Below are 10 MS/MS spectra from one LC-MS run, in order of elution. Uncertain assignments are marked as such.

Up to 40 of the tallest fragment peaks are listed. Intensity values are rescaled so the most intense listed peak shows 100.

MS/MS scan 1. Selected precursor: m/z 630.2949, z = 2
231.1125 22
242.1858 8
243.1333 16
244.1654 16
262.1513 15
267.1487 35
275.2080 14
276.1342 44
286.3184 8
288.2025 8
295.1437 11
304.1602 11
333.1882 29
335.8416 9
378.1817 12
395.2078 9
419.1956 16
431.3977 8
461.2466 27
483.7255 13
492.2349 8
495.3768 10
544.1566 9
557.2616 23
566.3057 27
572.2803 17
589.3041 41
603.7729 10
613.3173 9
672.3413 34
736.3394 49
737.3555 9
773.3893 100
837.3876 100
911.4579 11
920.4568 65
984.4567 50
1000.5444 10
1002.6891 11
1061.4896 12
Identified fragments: 262.1513 -> y2, 267.1487 -> int FF-28, 276.1342 -> b3, 295.1437 -> int FF, 333.1882 -> y3, 419.1956 -> y7(2+), 461.2466 -> y4, 483.7255 -> y8-18(2+), 557.2616 -> y9-18(2+), 572.2803 -> y5-17, 589.3041 -> y5, 672.3413 -> y6-64, 736.3394 -> y6, 773.3893 -> y7-64, 837.3876 -> y7, 920.4568 -> y8-64, 984.4567 -> y8
What it could be:
* GAFFTM[Oxidation]QQASR	very high
Modifications: oxidation on M6
Chemical formula: C54H82N16O17S
Precursor error: -1.0 ppm
From protein: 3-oxoacyl-(Acyl-carrier-protein) reductase, putative (CT1766, Q8KBM0)
Location: 118-128
Neutral mass: 1258.575 Da
Stretches of unproven order: G1-F3, S10-R11

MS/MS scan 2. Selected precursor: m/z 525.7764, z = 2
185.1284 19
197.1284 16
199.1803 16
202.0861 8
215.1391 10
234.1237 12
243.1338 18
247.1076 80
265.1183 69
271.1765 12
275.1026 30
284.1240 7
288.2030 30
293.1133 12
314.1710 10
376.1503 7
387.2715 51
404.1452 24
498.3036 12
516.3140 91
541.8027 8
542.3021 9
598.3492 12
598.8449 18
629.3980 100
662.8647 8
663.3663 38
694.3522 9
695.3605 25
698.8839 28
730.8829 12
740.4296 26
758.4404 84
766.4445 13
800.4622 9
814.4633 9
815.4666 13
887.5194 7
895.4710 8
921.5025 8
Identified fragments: 215.1391 -> int EL-28, 243.1338 -> int EL, 265.1183 -> a2, 271.1765 -> y2-17, 275.1026 -> b2-18, 288.2030 -> y2, 293.1133 -> b2, 387.2715 -> y3, 404.1452 -> b3-18, 498.3036 -> y4-18, 516.3140 -> y4, 629.3980 -> y5, 740.4296 -> y6-18, 758.4404 -> y6, 921.5025 -> y7
What it could be:
* EYELEVIR	very high
Modifications: none
Chemical formula: C47H75N11O16
Precursor error: -1.0 ppm
From protein: Carbamoyl-phosphate synthase, medium subunit (carB1, Q8KBW0)
Location: 215-222
Neutral mass: 1049.538 Da
Stretches of unproven order: I7-R8

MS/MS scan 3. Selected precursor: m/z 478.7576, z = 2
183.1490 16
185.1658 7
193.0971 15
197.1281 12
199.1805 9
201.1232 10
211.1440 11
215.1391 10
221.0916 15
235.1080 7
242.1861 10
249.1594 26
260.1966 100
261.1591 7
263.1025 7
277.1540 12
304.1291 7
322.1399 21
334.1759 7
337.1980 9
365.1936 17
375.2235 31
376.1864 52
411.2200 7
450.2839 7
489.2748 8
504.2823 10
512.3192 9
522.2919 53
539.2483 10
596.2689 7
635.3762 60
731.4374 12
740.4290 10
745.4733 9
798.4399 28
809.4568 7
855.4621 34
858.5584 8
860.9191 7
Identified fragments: 193.0971 -> int GY-28, 221.0916 -> int GY, 235.1080 -> int FD-28, 242.1861 -> y2-18, 249.1594 -> int YL-28, 260.1966 -> y2, 261.1591 -> int LF, 263.1025 -> int FD, 277.1540 -> int YL, 304.1291 -> b3-18, 322.1399 -> b3, 334.1759 -> int GYL, 375.2235 -> y3, 376.1864 -> int LFD, 504.2823 -> y4-18, 522.2919 -> y4, 539.2483 -> int YLFD, 635.3762 -> y5, 798.4399 -> y6, 855.4621 -> y7
What it could be:
* TGYLFDLK	very high
Modifications: none
Chemical formula: C46H69N9O13
Precursor error: -0.9 ppm
From protein: 6-carboxy-5,6,7,8-tetrahydropterin synthase (CT0782, Q8KEA7)
Location: 66-73
Neutral mass: 955.501 Da
Stretches of unproven order: L7-K8

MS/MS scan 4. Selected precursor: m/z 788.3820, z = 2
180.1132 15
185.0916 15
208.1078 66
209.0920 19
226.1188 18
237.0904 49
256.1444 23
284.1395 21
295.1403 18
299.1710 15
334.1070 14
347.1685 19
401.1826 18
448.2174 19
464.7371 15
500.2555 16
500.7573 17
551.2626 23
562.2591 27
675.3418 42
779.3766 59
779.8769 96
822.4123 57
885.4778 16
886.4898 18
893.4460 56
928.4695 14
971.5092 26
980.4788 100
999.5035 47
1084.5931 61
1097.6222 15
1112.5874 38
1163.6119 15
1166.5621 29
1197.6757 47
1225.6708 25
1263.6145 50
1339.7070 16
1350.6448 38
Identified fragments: 185.0916 -> int PS, 208.1078 -> b2-18, 209.0920 -> b2-17, 226.1188 -> b2, 256.1444 -> int PW-28, 284.1395 -> int PW, 295.1403 -> b3-18, 347.1685 -> y3, 448.2174 -> y4, 562.2591 -> y5, 675.3418 -> y6, 779.3766 -> precursor-18(2+), 779.8769 -> precursor-17(2+), 822.4123 -> y7, 893.4460 -> y8, 980.4788 -> y9, 1166.5621 -> y10, 1263.6145 -> y11, 1350.6448 -> y12
What it could be:
* QPSPWSAFLNTGDR	very high
Modifications: none
Chemical formula: C70H102N20O22
Precursor error: +1.1 ppm
From protein: Para-aminobenzoate synthetase, putative (CT1712, Q8KBS1)
Location: 196-209
Neutral mass: 1574.749 Da
Stretches of unproven order: Q1-P2, G12-R14
Another precursor seems to contribute: AMRPSGTLNAIINAM[Oxidation], 2+, precursor 788.40. Ions: 237.0904 -> y2, 928.4695 -> b9, 999.5035 -> b10, 1112.5874 -> b11, 1225.6708 -> b12

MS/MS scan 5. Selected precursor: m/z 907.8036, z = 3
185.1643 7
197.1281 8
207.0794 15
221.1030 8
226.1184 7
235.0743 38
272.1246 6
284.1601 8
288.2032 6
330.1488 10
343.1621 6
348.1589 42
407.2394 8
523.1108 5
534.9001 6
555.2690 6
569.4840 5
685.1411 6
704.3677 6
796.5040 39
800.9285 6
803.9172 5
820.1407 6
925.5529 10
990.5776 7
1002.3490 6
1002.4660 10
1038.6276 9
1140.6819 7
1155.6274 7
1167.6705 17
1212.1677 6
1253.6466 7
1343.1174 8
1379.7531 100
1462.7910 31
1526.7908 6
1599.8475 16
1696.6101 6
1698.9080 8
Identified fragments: 197.1281 -> int PV, 207.0794 -> a2, 235.0743 -> b2, 272.1246 -> int GVD, 284.1601 -> b3-64, 288.2032 -> y2, 330.1488 -> b3-18, 343.1621 -> int AGVD, 348.1589 -> b3, 407.2394 -> int GLVH, 796.5040 -> y7, 925.5529 -> y8, 1038.6276 -> y9, 1167.6705 -> y10, 1379.7531 -> y12, 1462.7910 -> y13-64, 1526.7908 -> y13, 1599.8475 -> y14-64, 1698.9080 -> y15-64
What it could be:
* M[Oxidation]SLAGVDVGLVHM[Oxidation]PDEIEPVAIQLR	high
Modifications: oxidation on M1 and oxidation on M13
Chemical formula: C118H197N31O38S2
Precursor error: +0.5 ppm
From protein: AcrB/AcrD/AcrF family protein (CT2047, Q8KAV4)
Location: 760-784
Neutral mass: 2720.389 Da
Stretches of unproven order: M1-S2, A4-H12, P14-D15, P19-Q23, L24-R25

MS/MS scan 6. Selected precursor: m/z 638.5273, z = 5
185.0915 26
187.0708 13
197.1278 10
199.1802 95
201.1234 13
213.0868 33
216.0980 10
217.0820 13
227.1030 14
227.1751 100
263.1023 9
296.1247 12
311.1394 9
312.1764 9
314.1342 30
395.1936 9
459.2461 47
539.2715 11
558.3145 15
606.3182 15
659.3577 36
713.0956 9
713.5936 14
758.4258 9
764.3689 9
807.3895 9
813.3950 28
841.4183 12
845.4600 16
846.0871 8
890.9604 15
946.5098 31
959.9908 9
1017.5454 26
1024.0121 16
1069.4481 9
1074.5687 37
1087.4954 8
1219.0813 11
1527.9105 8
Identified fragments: 185.0915 -> int PD-28, 199.1802 -> a2, 201.1234 -> int TV, 213.0868 -> int PD, 217.0820 -> int DT, 227.1751 -> b2, 263.1023 -> int FD, 296.1247 -> int PDT-18, 312.1764 -> y2, 314.1342 -> int PDT, 459.2461 -> y3, 558.3145 -> y4, 606.3182 -> y11(2+), 659.3577 -> y5, 758.4258 -> y6, 841.4183 -> y15(2+), 845.4600 -> y7, 846.0871 -> y23(3+), 890.9604 -> y16(2+), 946.5098 -> y8, 1017.5454 -> y9, 1074.5687 -> y10, 1219.0813 -> y22(2+)
What it could be:
* ILLPDTVFDEAGHVENINHGATSVTVFHR	very high
Modifications: none
Chemical formula: C142H218N40O44
Precursor error: -1.5 ppm
From protein: DUF4905 domain-containing protein (CT1636, Q8KBZ4)
Location: 191-219
Neutral mass: 3187.600 Da
Stretches of unproven order: L3-T6, F8-H13, E15-N18, H28-R29

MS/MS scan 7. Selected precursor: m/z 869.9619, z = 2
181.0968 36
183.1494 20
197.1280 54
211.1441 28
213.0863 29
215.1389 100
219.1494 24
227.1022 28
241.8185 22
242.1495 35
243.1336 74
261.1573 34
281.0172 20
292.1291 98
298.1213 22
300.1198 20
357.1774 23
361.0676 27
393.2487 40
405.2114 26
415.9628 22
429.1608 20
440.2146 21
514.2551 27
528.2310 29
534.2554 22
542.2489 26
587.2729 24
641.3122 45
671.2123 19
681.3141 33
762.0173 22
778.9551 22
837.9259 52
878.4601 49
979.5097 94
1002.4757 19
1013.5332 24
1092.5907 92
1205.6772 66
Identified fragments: 215.1389 -> a2, 243.1336 -> b2, 357.1774 -> int NEI, 393.2487 -> y3, 405.2114 -> int LYQ, 534.2554 -> b4, 878.4601 -> y7, 979.5097 -> y8, 1092.5907 -> y9, 1205.6772 -> y10
What it could be:
* ELYQLLTENEIFVK	high
Modifications: none
Chemical formula: C81H127N17O25
Precursor error: -5.5 ppm
From protein: NADH-quinone oxidoreductase subunit D (nuoD, Q8KEC0)
Location: 210-223
Neutral mass: 1737.909 Da
Stretches of unproven order: E1-L2, Y3-Q4, E8-I11, F12-K14

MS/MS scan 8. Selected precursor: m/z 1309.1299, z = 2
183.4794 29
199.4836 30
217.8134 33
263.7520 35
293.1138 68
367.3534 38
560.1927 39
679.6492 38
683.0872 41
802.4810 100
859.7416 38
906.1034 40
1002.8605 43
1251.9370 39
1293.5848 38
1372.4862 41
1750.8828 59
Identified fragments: 293.1138 -> b2, 802.4810 -> y8, 1750.8828 -> y16
What it could be:
* YELDSTSAPTWASYENPAGFLLGK	low
Neutral mass: 2616.245 Da

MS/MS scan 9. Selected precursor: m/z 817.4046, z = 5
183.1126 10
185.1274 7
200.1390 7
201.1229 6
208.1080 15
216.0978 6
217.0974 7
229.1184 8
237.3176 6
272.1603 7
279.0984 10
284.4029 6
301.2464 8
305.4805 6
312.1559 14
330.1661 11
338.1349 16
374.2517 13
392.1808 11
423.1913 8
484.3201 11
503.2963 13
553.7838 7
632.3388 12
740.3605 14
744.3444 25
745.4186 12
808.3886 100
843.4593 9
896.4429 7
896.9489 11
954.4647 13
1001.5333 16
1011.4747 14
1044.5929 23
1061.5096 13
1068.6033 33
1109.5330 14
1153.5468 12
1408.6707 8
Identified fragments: 484.3201 -> y4, 843.4593 -> y7, 896.4429 -> y16(2+), 896.9489 -> y16(2+)+i, 1011.4747 -> y18(2+), 1068.6033 -> y9, 1109.5330 -> y20(2+)
What it could be:
* NKGVQFMLDAVIDYLASPVDDGEVEGHDPKTEEPIVR	low
Neutral mass: 4081.987 Da

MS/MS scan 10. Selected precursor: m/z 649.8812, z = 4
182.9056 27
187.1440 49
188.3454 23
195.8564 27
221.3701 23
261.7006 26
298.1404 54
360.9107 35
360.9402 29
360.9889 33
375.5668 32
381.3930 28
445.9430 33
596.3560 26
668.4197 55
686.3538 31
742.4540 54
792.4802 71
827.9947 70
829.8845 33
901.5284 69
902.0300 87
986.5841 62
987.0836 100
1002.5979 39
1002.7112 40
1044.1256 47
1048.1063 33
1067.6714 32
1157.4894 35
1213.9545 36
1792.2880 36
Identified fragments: 187.1440 -> a2, 298.1404 -> int PAE, 445.9430 -> y12(3+), 668.4197 -> y12(2+), 792.4802 -> y14(2+), 827.9947 -> y15(2+), 901.5284 -> y16(2+), 902.0300 -> y16(2+)+i, 986.5841 -> y18(2+), 987.0836 -> y18(2+)+i
What it could be:
* ITPAEIGLFATFGIAVALVRRQPR	low
Neutral mass: 2595.496 Da

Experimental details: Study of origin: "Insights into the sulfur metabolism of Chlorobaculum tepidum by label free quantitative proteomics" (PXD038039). Taxonomy: Chlorobaculum tepidum TLS. The sample: material: whole cell lysate; time: 40 hours post incubation. The peptides come from proteins digested with trypsin. Note that fragmentation was by HCD.